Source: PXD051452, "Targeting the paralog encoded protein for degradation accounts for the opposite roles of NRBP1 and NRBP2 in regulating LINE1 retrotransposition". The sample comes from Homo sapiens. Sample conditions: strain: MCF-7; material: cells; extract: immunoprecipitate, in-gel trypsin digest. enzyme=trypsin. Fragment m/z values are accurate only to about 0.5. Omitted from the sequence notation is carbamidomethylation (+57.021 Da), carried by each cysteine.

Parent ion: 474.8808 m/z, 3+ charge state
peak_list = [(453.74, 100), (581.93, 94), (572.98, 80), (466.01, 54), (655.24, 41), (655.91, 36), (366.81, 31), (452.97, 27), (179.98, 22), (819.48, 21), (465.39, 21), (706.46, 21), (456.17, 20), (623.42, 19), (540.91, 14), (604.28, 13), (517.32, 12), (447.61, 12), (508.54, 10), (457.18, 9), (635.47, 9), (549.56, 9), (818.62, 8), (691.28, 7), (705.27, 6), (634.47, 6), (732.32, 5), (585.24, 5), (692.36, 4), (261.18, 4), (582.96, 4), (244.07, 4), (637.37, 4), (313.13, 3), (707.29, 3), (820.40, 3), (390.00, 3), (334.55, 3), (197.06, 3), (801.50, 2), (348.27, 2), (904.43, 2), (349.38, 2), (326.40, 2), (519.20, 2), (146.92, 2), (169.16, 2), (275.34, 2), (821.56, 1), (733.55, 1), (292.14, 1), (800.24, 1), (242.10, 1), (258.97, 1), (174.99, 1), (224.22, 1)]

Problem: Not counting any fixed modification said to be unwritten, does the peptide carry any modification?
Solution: Yes, oxidation on M2 and oxidation on M7.

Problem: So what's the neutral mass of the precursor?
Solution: Evaluating 3 × (m/z − 1.00728) gives 1421.621 Da.

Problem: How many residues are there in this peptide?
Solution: Residues: 11.

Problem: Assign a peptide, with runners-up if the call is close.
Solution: LM(+15.99)EEGDM(+15.99)FYKK (0.99)

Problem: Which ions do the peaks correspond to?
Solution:
y9++ 581.93
y9-H2O++ 572.98
y10++ 655.24
y5++ 366.81
y7++ 452.97
y8++ 517.32
y8-H2O++ or y8-NH3++ 508.54
b6+ 691.28
y5+ 732.32
y4+ 585.24
b6+ M+1 692.36
b2+ 261.18
b3+ 390.00
y7+ 904.43